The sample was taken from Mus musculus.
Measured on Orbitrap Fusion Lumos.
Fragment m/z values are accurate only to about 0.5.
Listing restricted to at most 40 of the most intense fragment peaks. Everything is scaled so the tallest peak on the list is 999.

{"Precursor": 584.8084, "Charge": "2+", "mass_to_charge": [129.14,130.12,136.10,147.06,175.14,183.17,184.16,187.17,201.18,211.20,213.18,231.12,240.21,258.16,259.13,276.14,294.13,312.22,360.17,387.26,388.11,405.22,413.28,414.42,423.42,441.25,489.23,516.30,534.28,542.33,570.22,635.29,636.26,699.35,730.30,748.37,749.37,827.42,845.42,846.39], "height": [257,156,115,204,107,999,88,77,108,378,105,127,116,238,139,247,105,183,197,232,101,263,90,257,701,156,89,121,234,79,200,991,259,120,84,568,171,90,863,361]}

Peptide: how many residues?
The peptide is 10 residues long.

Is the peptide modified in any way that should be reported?
Yes - cyclisation to pyroglutamate on the N-terminus.

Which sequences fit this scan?
[Gln->pyro-Glu]-QVIPLTEEEK
Confidence: confident
Next best: none

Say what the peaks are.
y1-H2O 129.14, y1 147.06, a2 183.17, b2 211.20, y2-H2O 258.16, y2 276.14, y3 405.22, y7++ 423.42, b5-H2O 516.30, y4 or b5 534.28, y5 635.29, y5 isotope 636.26, y6 748.37, y6 isotope 749.37, y7-H2O 827.42, y7 845.42, y7 isotope 846.39